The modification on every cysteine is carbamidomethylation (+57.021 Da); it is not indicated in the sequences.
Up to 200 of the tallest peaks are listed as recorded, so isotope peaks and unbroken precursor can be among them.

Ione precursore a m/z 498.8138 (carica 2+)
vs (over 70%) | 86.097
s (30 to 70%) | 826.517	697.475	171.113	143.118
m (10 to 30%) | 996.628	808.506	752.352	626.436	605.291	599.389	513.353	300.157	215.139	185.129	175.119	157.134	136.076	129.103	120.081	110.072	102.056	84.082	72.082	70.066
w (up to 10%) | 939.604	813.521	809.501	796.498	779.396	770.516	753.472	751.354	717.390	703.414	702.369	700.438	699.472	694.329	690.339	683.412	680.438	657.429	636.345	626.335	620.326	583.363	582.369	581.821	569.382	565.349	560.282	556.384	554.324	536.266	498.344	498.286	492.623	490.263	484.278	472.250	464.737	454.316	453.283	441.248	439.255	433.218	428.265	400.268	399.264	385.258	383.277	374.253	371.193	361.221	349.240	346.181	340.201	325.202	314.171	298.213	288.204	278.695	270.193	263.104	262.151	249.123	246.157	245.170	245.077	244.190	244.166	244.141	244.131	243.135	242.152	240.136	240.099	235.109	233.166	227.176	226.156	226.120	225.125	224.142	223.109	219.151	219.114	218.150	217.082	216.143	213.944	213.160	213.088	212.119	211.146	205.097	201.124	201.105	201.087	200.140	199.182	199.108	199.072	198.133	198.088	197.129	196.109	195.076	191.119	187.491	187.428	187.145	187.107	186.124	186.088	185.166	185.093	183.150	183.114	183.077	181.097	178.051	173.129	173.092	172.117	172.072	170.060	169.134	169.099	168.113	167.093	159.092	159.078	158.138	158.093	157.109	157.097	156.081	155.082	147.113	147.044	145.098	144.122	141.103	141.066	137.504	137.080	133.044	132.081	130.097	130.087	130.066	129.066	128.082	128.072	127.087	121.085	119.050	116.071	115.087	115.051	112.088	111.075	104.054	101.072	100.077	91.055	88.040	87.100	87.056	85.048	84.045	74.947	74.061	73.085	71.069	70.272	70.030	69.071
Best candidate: GLEALLRPK (high, 99%)
Chemical formula: C45H81N13O12; Matched intensity: 60%; Bonds covered: 8 of 8; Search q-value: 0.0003; Order not fixed by the main ion series: none
Explained peaks: 147.11: y1, 244.17: y2, 400.27: y3, 513.35: y4, 626.44: y5, 697.48: y6, 349.24: y6(2+), 826.52: y7, 939.60: y8, 171.11: b2, 300.16: b3, 371.19: b4, 484.28: b5, 129.10: y1-18, 130.09: y1-17, 226.16: y2-18, 808.51: y7-18, 143.12: a2, 996.63: precursor, 157.13: internal AL-28, 173.09: internal EA-28, 183.08: internal EA-18, 185.13: internal AL, 199.18: internal LL-28, 201.09: internal EA, 215.14: internal LE-28, 225.13: internal LE-18, 227.18: internal LL, 243.14: internal LE, 270.19: internal LR, 298.21: internal ALL, 314.17: internal LEA, 383.28: internal LLR, 454.32: internal ALLR, 70.07: Imm-P, 84.05: Imm-E-18, 84.08: Imm-K-17, 86.10: Imm-L/I, 102.06: Imm-E, 112.09: Imm-R-17, 71.07: Imm-P isotope, 85.05: Imm-E-18 isotope, 87.10: Imm-L/I isotope, 144.12: a2 isotope, 158.14: internal AL-28 isotope, 172.12: b2 isotope, 216.14: internal LE-28 isotope, 244.14: internal LE isotope, 245.17: y2 isotope

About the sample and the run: This sample is of Enterobacter cloacae origin. Sample details: strain: ATCC 23355; material: cell lysate; extract: streptavidin enrichment of click-labelled proteins. The peptides result from digestion with trypsin. Recorded on Q Exactive Plus. Peaks come from MaxQuant's processed lists, in which most multiply charged fragments are given as 1+.